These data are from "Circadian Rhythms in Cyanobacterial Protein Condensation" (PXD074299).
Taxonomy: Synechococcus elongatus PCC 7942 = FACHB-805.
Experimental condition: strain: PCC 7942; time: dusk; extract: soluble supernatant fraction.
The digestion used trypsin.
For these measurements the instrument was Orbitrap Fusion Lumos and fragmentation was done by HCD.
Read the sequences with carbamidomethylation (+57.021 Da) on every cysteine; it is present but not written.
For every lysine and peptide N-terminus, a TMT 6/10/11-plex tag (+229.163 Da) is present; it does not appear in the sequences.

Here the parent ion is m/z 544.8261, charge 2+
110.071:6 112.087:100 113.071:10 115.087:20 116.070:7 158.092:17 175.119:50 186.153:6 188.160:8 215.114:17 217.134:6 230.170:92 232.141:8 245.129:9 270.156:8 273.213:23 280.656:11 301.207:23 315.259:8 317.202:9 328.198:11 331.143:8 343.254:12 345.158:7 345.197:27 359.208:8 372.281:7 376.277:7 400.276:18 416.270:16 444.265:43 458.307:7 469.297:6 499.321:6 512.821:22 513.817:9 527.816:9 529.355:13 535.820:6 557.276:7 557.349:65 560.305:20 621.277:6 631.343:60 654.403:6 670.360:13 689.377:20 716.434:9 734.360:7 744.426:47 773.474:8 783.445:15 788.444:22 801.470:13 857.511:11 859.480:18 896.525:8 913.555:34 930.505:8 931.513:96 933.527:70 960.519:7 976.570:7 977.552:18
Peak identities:
* 112.087 = imm(R-NH3)
* 158.092 = y1-NH3
* 175.119 = y1
* 215.114 = y2-NH3
* 230.170 = tag ion
* 232.141 = y2
* 273.213 = a1
* 301.207 = b1
* 328.198 = y3-NH3
* 331.143 = int VCA
* 345.158 = int CAL
* 372.281 = a2
* 400.276 = b2
* 458.307 = y4
* 535.820 = precursor-H2O 2+
* 560.305 = b3
* 631.343 = b4
* 689.377 = y6
* 716.434 = a5
* 744.426 = b5
* 788.444 = y7
* 857.511 = b6
* 896.525 = b7-H2O
Likeliest peptide: AVCALLGR
Posterior probability: 0.99
Other candidates: none found
Modifications: only the fixed ones
Formula: C44[13C]4H86N13[15N]O12S
Precursor error: +0.1 ppm
Explained intensity: 46%
Protein match: Aconitate hydratase B (Synpcc7942_0903, Q31PT6)
Location: 801-808